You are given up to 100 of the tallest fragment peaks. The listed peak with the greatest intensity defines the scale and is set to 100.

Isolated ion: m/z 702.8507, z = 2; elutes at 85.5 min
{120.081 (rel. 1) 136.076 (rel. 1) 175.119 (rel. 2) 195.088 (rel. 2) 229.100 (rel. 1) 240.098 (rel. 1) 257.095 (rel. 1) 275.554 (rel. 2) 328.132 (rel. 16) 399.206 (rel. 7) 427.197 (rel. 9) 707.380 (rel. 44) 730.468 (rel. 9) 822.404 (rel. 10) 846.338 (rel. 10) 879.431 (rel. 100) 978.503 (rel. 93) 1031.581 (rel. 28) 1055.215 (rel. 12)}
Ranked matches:
- C(+39.99)LAVVGDGFNTIR 75%
Peak labels: 120.081 Imm-F, 175.119 y1, 229.100 a2, 257.095 b2, 328.132 b3, 399.206 a4, 427.197 b4, 707.380 y6, 822.404 y7, 879.431 y8, 978.503 y9

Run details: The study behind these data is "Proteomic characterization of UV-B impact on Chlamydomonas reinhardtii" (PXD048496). The sample was taken from Chlamydomonas reinhardtii. Conditions of this sample: material: cells, membrane-enriched pellet; treatment: UV-B; time: 16 h; medium: High Salt Medium. The sample was digested using trypsin. The mass spectrometer was Q Exactive HF.